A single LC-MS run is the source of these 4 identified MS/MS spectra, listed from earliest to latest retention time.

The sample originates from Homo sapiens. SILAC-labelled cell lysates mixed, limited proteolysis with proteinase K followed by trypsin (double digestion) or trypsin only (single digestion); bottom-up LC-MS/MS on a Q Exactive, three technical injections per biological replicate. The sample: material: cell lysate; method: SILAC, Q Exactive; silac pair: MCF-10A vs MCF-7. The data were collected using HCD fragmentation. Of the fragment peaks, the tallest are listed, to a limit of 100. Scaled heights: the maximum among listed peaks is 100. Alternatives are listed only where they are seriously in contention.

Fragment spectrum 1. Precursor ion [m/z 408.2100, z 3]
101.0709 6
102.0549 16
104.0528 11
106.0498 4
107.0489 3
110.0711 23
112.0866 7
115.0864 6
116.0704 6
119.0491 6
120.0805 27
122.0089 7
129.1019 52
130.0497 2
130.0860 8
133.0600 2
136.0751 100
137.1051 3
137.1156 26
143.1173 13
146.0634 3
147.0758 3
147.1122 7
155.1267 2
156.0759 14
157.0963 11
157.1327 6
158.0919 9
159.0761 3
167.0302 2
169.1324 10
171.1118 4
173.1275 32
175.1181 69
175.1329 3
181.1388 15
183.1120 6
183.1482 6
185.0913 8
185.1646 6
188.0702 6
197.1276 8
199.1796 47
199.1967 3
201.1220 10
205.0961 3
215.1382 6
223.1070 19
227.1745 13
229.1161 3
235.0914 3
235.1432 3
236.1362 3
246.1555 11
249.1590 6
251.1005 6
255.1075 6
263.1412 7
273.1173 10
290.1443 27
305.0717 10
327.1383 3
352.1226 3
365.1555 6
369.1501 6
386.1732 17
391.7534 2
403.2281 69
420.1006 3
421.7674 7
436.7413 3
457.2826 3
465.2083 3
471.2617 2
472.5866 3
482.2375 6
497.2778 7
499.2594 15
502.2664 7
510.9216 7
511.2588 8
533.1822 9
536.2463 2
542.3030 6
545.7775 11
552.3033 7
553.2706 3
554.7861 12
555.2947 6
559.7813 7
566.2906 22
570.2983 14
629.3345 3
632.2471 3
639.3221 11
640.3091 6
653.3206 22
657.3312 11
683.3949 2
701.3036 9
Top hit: NDRLASYLDR, probability 99%
PTMs: none
Theoretical neutral mass: 1221.6102 Da
Bond coverage: 9 of 9
Protein: Keratin, type I cytoskeletal 18 (KRT18, P05783)
Species: Homo sapiens
Stretches of unproven order: none
Peak annotations: 112.0866 is immonium R-NH3, 136.0751 is immonium Y, 158.0919 is y1-NH3, 159.0761 is internal-AS, 175.1181 is y1, 201.1220 is internal-LD-CO, 223.1070 is internal-SY-CO, 229.1161 is internal-LD, 251.1005 is internal-SY, 273.1173 is y2-NH3, 290.1443 is y2, 369.1501 is b3-NH3, 386.1732 is b3, 403.2281 is y3, 471.2617 is a4, 482.2375 is b4-NH3, 497.2778 is y8(2+), 499.2594 is b4, 542.3030 is a5, 545.7775 is y9-H2O(2+), 553.2706 is b5-NH3, 554.7861 is y9(2+), 566.2906 is y4, 570.2983 is b5, 629.3345 is a6, 639.3221 is b6-H2O, 640.3091 is b6-NH3, 653.3206 is y5, 657.3312 is b6

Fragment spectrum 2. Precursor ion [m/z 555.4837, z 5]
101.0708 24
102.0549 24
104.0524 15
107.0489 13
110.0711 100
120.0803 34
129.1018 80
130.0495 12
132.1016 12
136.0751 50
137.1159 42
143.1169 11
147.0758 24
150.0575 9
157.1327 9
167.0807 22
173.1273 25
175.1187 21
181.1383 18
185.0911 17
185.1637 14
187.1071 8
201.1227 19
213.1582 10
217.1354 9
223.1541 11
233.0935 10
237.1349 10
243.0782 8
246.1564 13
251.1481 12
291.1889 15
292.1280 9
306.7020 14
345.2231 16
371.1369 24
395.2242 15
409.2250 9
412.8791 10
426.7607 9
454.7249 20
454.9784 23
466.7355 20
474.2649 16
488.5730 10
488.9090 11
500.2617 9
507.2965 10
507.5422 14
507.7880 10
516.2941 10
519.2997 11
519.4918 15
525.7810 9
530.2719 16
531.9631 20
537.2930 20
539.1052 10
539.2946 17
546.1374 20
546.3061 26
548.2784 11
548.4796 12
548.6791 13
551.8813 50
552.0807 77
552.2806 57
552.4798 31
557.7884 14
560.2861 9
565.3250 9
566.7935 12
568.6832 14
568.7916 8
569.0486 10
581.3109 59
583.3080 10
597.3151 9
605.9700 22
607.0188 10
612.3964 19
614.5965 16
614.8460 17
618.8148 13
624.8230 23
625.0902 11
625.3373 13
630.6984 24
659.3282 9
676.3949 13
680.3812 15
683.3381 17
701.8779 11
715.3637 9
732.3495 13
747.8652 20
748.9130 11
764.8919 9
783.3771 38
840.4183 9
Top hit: EMQLKEAKHIAEEADRKYEEVAR, probability 99%
PTMs: none
Theoretical neutral mass: 2772.3865 Da
Bond coverage: 13 of 22
Protein: Tropomyosin alpha-4 chain (TPM4, P67936)
Species: Homo sapiens
Stretches of unproven order: E1-K5, E6-K8, R16-E19
Peak annotations: 101.0708 is immonium Q, 102.0549 is a1, 104.0524 is immonium M, 110.0711 is immonium H, 136.0751 is immonium Y, 175.1187 is y1, 233.0935 is a2, 243.0782 is b2-H2O, 246.1564 is y2, 345.2231 is y3, 371.1369 is b3-H2O, 412.8791 is y10(3+), 474.2649 is y4, 525.7810 is y8(2+), 548.2784 is b9(2+), 551.8813 is parent-H2O(5+), 552.0807 is parent-NH3(5+), 552.2806 is parent-NH3(5+) iso1, 552.4798 is parent-NH3(5+) iso2, 560.2861 is y14(3+), 583.3080 is y9(2+), 605.9700 is y15(3+), 618.8148 is y10(2+), 683.3381 is y11(2+), 715.3637 is y18(3+), 747.8652 is y12(2+), 783.3771 is y13(2+)

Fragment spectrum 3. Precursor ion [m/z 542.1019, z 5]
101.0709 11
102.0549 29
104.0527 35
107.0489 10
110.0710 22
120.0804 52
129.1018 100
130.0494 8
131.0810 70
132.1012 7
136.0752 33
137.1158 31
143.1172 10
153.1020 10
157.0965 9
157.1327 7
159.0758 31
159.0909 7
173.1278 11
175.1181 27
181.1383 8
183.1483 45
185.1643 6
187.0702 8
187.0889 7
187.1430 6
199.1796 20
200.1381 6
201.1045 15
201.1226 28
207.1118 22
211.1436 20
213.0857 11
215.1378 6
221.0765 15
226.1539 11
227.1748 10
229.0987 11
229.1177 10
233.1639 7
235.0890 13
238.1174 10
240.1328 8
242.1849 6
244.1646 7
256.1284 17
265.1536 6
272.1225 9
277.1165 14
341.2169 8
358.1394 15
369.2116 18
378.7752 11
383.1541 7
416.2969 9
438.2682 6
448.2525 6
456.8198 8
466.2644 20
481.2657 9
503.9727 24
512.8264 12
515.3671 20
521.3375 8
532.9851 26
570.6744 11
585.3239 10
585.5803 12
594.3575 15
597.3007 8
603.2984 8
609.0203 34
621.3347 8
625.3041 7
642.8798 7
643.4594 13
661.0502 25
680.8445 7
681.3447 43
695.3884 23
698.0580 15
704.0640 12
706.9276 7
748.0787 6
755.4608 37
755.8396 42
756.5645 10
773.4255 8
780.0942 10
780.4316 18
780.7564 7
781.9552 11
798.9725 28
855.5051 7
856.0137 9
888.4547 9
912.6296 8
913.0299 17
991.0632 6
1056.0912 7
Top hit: SAPLPMEGVDISPKQDEGVLKVIKR, probability 99%
PTMs: none
Theoretical neutral mass: 2705.4786 Da
Bond coverage: 19 of 24
Protein: Peptidyl-prolyl cis-trans isomerase FKBP4 (FKBP4, Q02790)
Species: Homo sapiens
Stretches of unproven order: S1-A2, G8-V9, Q15-D16, G18-V19, I23-K24
Peak annotations: 101.0709 is immonium Q, 102.0549 is immonium E, 104.0527 is immonium M, 131.0810 is a2, 159.0758 is b2, 175.1181 is y1, 200.1381 is y3-NH3(2+), 238.1174 is b3-H2O, 256.1284 is b3, 272.1225 is internal-GVD, 341.2169 is a4, 358.1394 is internal-PME, 369.2116 is b4, 378.7752 is y6(2+), 416.2969 is y3, 438.2682 is a5, 448.2525 is b5-H2O, 456.8198 is y8(2+), 466.2644 is b5, 503.9727 is y13(3+), 512.8264 is y9-NH3(2+), 515.3671 is y4, 521.3375 is y9(2+), 532.9851 is y14(3+), 570.6744 is y15(3+), 597.3007 is b6, 609.0203 is y16(3+), 642.8798 is y11(2+), 643.4594 is y5, 661.0502 is y18(3+), 704.0640 is y19(3+), 706.9276 is y12(2+), 755.4608 is y13(2+), 780.0942 is y21(3+), 780.4316 is y21(3+) iso1, 798.9725 is y14(2+), 855.5051 is y15(2+), 856.0137 is y15(2+) iso1, 912.6296 is y8, 913.0299 is y16(2+), 991.0632 is y18(2+)

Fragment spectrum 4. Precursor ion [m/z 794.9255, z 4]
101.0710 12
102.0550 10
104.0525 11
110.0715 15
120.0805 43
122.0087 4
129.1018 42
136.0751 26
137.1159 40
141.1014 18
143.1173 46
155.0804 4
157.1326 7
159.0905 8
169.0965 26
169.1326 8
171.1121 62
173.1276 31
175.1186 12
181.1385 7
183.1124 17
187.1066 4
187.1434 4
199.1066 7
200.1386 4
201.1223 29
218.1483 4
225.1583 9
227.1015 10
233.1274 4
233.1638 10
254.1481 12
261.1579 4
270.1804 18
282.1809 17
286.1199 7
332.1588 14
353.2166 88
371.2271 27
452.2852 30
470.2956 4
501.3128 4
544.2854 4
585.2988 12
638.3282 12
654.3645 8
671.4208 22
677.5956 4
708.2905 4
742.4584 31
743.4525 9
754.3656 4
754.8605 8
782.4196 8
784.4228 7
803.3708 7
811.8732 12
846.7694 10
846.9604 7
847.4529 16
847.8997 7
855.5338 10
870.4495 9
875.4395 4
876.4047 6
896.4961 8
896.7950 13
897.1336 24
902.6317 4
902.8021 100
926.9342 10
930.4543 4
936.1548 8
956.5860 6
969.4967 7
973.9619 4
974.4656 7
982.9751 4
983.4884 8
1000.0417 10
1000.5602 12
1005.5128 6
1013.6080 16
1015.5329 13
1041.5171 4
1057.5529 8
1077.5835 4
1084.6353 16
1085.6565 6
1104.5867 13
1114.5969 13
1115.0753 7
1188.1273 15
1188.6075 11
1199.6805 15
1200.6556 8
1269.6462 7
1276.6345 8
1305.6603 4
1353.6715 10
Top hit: AVVTVPAYFNDSQRQATKDAGTIAGLNVLR at M+1, probability 85%
PTMs: none
Theoretical neutral mass: 3174.6786 Da
Bond coverage: 19 of 29
Protein: Heat shock cognate 71 kDa protein (HSPA8, P11142)
Species: Homo sapiens
Stretches of unproven order: A1-V2, S12-K18, G25-L26, N27-L29
Peak annotations: 101.0710 is immonium Q, 120.0805 is immonium F, 136.0751 is immonium Y, 141.1014 is internal-PA-CO, 143.1173 is a2, 169.0965 is internal-PA, 171.1121 is b2, 173.1276 is internal-VT-CO, 175.1186 is y1, 183.1124 is internal-VT-H2O, 201.1223 is internal-VT, 270.1804 is b3, 332.1588 is internal-PAY, 353.2166 is b4-H2O, 371.2271 is b4, 452.2852 is b5-H2O, 470.2956 is b5, 501.3128 is y4, 671.4208 is y6, 742.4584 is y7, 846.7694 is y23(3+), 855.5338 is y8, 870.4495 is y24(3+), 902.8021 is y25(3+), 956.5860 is y9, 969.4967 is y27(3+), 1000.0417 is y19(2+), 1013.6080 is y10, 1057.5529 is y20(2+), 1084.6353 is y11, 1114.5969 is y21(2+), 1188.1273 is y22(2+), 1199.6805 is y12, 1269.6462 is y23(2+)